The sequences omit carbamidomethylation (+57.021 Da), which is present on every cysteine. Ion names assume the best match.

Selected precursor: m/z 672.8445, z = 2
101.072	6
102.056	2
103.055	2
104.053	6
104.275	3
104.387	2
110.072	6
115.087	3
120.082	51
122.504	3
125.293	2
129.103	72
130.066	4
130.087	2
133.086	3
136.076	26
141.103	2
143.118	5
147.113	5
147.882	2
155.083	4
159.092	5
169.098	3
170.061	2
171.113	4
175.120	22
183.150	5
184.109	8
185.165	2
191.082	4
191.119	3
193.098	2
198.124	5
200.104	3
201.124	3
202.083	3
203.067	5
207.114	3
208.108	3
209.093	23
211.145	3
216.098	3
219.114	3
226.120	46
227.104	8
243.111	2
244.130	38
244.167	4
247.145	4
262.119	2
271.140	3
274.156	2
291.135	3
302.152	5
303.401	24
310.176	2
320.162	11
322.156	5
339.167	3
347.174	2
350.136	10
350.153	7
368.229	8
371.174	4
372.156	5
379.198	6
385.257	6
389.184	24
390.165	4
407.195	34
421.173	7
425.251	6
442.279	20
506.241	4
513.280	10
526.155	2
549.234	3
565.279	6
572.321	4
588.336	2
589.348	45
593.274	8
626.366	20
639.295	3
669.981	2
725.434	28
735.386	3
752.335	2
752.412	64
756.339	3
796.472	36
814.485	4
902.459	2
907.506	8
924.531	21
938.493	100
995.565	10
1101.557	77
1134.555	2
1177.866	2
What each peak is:
* 175.12 = y1+
* 385.26 = y3+
* 442.28 = y4+
* 589.35 = y5+
* 752.41 = y6+
* 938.49 = y7+
* 1101.56 = y8+
* 244.13 = b2+
* 407.20 = b3+
* 593.27 = b4+
* 756.34 = b5+
* 368.23 = y3-NH3+
* 425.25 = y4-NH3+
* 572.32 = y5-NH3+
* 735.39 = y6-NH3+
* 226.12 = b2-H2O+
* 227.10 = b2-NH3+
* 389.18 = b3-H2O+
* 390.17 = b3-NH3+
* 379.20 = a3+
* 565.28 = a4+
* 155.08 = GP internal
* 183.15 = PL-CO internal
* 211.15 = PL internal
* 302.15 = FGP internal
* 322.16 = YW-CO internal
* 350.15 = YW internal
* 120.08 = immonium F
* 136.08 = immonium Y
* 159.09 = immonium W
Peptide candidates:
- DKYWYFGPLR	99%
PTMs: none
Theoretical neutral mass: 1343.6663 Da
Error: +6.1 ppm
Order not fixed by the main ion series: D1-K2, P8-L9

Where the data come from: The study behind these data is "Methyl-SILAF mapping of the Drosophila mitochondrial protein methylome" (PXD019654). The sample material stems from Drosophila melanogaster. Larvae grown on holidic food with light or isotope-labelled serine; total larval proteins reduced, alkylated, trypsin-digested, desalted on C18; LC-MS/MS on Q Exactive HF. Digest: trypsin. Frag. method: HCD.